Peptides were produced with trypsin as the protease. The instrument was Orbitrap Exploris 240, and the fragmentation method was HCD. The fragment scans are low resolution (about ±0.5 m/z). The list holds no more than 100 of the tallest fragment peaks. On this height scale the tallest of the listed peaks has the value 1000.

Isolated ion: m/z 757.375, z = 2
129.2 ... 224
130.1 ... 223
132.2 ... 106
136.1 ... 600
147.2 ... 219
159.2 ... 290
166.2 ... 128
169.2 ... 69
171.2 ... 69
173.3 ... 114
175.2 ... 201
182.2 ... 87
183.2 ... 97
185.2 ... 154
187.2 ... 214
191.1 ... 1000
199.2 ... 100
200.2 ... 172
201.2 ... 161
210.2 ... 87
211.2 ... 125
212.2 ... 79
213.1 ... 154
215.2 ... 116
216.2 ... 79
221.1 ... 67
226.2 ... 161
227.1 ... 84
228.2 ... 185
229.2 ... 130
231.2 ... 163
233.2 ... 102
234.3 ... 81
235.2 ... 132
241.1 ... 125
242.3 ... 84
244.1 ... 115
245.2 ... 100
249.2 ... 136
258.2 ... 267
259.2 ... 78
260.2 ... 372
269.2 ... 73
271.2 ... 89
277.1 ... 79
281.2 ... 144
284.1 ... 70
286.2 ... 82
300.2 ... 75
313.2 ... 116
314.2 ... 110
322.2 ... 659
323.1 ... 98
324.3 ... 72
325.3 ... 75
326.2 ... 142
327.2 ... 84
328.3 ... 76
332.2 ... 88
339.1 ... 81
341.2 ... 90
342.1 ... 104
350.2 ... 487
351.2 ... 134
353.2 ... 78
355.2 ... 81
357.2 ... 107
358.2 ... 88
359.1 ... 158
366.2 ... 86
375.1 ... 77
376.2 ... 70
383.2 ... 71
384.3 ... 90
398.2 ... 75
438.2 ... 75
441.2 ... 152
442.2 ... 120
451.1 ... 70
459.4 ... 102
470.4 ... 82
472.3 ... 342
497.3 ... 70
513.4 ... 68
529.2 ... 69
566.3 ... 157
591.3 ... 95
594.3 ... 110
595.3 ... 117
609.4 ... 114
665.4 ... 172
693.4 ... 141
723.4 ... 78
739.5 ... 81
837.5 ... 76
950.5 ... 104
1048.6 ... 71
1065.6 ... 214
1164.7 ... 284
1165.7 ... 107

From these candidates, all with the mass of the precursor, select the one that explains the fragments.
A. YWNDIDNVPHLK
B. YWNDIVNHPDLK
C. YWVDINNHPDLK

Selected: C, YWVDINNHPDLK.

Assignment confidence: secure, 99%
Peak assignments: y1-18 (129.2), y1 (147.2), Imm-W (159.2), y2 (260.2), a2 (322.2), b2-18 (332.2), b2 (350.2), b2+i (351.2), y3 (375.1), y4 (472.3), y5 (609.4), y6 (723.4), y7 (837.5), y8 (950.5), y9-17 (1048.6), y9 (1065.6), y10 (1164.7), y10+i (1165.7)